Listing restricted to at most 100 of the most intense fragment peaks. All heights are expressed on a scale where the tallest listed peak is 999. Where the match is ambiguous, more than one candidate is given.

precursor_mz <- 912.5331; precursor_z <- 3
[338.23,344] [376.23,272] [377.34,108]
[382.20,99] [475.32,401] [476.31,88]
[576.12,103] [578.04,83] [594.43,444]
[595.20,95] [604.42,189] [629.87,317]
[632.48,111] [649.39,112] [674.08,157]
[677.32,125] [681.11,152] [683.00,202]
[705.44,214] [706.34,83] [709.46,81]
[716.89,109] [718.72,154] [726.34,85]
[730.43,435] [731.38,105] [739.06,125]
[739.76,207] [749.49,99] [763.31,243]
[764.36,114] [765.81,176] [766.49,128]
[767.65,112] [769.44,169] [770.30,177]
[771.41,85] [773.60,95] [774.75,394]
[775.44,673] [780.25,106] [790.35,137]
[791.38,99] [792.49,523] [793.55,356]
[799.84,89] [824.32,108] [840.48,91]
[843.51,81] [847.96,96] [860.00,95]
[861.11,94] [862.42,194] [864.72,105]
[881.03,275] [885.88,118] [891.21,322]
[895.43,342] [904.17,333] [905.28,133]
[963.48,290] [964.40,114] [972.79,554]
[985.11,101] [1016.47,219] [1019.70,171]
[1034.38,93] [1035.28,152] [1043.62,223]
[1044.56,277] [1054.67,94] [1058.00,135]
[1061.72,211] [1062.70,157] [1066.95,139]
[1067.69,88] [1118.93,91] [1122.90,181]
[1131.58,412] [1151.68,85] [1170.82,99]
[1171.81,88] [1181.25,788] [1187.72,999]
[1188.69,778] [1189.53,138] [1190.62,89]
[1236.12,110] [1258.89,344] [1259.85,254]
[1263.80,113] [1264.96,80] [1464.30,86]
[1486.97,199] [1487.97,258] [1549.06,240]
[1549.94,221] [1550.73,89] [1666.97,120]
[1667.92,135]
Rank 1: VETGILRPGQVITIAPANLSTEVK[TMT6plex] (firm)
PTMs: a TMT 6/10/11-plex tag on K24 | Error: -0.8 ppm | Share of listed intensity explained: 40% | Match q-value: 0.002
Peak annotations:
376.23	y1
475.32	y2
604.42	y3
705.44	y4
792.49	y5
1019.70	y7
1187.72	y9
594.43	y9²⁺
1258.89	y10
629.87	y10²⁺
1118.93	y19²⁺
769.44	b7
576.12	b11²⁺
1263.80	b12
632.48	b12²⁺
683.00	b13²⁺
774.75	b15²⁺
972.79	b19²⁺
1066.95	b21²⁺
1131.58	b22²⁺
674.08	b13-H2O²⁺
730.43	b14-H2O²⁺
476.31	y2 isotope
706.34	y4 isotope
1188.69	y9 isotope
1259.85	y10 isotope
1264.96	b12 isotope

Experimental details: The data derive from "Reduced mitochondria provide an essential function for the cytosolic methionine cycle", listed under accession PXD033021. Species sampled: Paratrimastix pyriformis. Sample details: material: cells; tmt channels: differential centrifugation subcellular fractions (LOPIT). Protein cleavage by trypsin. Measured on Orbitrap Fusion (CID). Low-resolution MS/MS; allow 0.5 m/z on fragment masses.